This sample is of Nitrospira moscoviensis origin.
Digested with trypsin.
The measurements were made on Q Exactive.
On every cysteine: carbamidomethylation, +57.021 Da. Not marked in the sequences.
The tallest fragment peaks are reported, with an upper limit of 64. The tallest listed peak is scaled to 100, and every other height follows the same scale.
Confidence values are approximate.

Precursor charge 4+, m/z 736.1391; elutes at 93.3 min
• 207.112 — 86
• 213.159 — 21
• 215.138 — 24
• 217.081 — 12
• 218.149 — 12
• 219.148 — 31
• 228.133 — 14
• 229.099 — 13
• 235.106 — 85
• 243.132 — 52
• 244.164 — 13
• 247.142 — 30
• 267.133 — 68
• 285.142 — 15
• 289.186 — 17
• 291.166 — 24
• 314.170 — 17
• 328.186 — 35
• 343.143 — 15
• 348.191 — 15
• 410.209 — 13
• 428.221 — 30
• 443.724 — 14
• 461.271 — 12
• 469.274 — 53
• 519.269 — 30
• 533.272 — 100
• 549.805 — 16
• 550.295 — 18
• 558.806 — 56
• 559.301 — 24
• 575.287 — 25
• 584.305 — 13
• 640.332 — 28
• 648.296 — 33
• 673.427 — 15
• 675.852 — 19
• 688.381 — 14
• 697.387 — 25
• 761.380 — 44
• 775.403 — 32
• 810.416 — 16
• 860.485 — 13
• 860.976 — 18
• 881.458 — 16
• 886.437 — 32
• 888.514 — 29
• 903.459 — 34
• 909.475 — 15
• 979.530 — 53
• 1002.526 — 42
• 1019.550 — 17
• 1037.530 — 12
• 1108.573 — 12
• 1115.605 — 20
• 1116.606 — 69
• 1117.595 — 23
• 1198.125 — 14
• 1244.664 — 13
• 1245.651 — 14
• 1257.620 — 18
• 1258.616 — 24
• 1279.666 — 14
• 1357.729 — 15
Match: YAIEAPVSRPDGTVQLELVQSLFHSGK - 90%
Formula: C132H209N35O41 | Theoretical neutral mass: 2940.5345 Da | Cleavages seen: 12 of 26 | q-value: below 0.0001 | Source protein: NADH-quinone oxidoreductase (nuoG, A0A0K2G7Z6) | Position in protein: 764-790 | Species: Nitrospira moscoviensis
Fragment ions: y3+ (291.17) | y4+ (428.22) | y5+ (575.29) | y6+ (688.38) | y7+ (775.40) | y8+ (903.46) | y9+ (1002.53) | y10+ (1115.61) | y11+ (1244.66) | y12+ (1357.73) | b2+ (235.11) | b3+ (348.19) | y4-H2O+ (410.21) | y8-NH3+ (886.44) | y8-NH3++ (443.72) | y10-NH3++ (549.81) | a2+ (207.11) | internal-AIE (314.17)
Probable second peptide in the scan: VFIDGTFYGDTDILDPM[Oxidation]AAK, 3+, precursor 735.68. Ions: y2+ (218.15) | b2+ (247.14) | y3+ (289.19) | y5+ (533.27) | y6+ (648.30) | y7+ (761.38)